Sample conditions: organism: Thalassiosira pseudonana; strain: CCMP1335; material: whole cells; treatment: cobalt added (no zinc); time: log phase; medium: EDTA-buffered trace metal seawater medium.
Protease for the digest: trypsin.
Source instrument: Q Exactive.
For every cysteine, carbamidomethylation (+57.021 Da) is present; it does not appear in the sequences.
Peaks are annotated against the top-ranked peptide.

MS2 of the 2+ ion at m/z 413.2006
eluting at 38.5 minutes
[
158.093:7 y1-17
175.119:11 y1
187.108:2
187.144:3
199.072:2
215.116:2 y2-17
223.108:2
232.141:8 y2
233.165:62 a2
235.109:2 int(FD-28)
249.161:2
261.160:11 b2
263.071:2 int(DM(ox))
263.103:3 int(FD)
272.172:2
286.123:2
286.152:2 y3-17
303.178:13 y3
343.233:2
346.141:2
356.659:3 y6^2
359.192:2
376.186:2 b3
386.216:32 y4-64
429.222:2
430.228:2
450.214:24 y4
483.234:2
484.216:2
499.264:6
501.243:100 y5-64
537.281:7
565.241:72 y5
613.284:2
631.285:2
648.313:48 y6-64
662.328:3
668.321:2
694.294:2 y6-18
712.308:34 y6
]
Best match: LFDM(ox)AGR
Probability: 99%
Mods: oxidation on M4
Elemental formula: C35H56N10O11S
Calculated monoisotopic mass: 824.3851 Da
Precursor mass error: +1.9 ppm
Explained intensity: 90%
Bonds covered: 6 of 6
Order taken from the database: none